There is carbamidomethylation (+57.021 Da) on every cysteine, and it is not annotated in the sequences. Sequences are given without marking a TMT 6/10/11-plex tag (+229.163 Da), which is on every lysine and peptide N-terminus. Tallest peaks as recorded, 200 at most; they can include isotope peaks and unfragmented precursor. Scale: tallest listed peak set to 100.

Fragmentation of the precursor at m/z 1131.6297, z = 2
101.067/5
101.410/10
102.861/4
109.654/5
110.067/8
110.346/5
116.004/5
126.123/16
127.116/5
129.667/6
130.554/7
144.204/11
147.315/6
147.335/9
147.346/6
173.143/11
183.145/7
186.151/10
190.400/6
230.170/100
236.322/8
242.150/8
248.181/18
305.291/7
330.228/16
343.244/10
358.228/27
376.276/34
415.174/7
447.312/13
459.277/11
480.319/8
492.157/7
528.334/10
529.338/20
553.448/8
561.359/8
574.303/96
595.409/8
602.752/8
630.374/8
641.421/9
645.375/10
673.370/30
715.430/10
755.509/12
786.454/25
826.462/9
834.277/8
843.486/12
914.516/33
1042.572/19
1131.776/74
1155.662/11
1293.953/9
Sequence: QTDVLQQLSIQM[Oxidation]ANAK
Reliability: very strong
Other contenders: none close
Chemical formula: C91[13C]8H170N24[15N]2O31S; Intensity explained: 54%; Protein: Cytoplasmic dynein 1 heavy chain 1 (DYNC1H1, Q14204); Protein positions: 1850-1865; Order not shown by the fragments: S9-A13
Peak labels:
reporter: 126.123
intact tag: 230.170
int(LQ): 242.150
b1: 358.228
y1: 376.276
y2: 447.312
b2: 459.277
y3: 561.359
b3: 574.303
a4: 645.375
b4: 673.370
y5-CH4SO: 715.430
b5: 786.454
y6-CH4SO: 843.486
b6: 914.516
b7: 1042.572
b8: 1155.662

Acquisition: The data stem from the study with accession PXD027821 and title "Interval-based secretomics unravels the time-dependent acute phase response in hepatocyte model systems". In terms of species, the sample is from Homo sapiens. The protein sample was treated with trypsin for digestion. The instrument used was Q Exactive.